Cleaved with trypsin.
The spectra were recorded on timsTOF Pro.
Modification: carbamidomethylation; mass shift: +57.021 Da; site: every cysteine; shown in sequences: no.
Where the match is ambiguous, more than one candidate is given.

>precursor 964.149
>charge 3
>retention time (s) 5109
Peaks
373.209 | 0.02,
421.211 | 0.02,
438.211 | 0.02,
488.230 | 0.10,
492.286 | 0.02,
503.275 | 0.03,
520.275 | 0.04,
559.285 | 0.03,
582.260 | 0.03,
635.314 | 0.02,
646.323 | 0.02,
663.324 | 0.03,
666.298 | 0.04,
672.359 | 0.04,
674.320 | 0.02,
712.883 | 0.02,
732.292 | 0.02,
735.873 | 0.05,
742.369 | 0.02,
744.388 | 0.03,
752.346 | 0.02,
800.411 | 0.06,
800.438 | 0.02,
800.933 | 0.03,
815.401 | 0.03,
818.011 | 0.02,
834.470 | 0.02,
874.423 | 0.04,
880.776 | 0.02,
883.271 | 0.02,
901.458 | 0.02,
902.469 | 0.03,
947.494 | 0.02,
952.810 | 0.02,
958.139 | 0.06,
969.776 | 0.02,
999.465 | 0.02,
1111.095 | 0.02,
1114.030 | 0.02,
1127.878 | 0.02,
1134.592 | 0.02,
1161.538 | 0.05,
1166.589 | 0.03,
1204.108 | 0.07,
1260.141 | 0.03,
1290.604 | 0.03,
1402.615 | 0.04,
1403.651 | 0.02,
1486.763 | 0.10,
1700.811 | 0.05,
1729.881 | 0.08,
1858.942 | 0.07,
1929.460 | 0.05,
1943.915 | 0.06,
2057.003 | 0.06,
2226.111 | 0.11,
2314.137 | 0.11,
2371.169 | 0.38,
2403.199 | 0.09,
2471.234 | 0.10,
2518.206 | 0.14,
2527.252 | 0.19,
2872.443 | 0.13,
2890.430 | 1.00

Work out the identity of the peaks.
m/z 373.209: y3
m/z 421.211: b4
m/z 488.230: y4
m/z 520.275: b5
m/z 559.285: b6-H2O
m/z 646.323: b7-H2O
m/z 672.359: y6
m/z 735.873: b15-NH3^2
m/z 744.388: b15^2
m/z 800.411: y7
m/z 800.933: b16^2
m/z 901.458: y8
m/z 958.139: precursor-H2O^3
m/z 1161.538: y10
m/z 1166.589: b22^2
m/z 1290.604: y11
m/z 1403.651: y12
m/z 1700.811: y15
m/z 1729.881: b17
m/z 1858.942: b18
m/z 1943.915: y17
m/z 2057.003: y18
m/z 2314.137: y21
m/z 2371.169: y22
m/z 2403.199: b23
m/z 2518.206: b24
m/z 2527.252: y24
m/z 2890.430: precursor

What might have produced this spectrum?
YSIGVGSGILDKPEAIEEMTQIADPEK (0.99)

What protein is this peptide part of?
Integrin alpha-E-like isoform X1 (LOC113058340, A0A6P6LEU3, Carassius auratus), residues 315 to 341.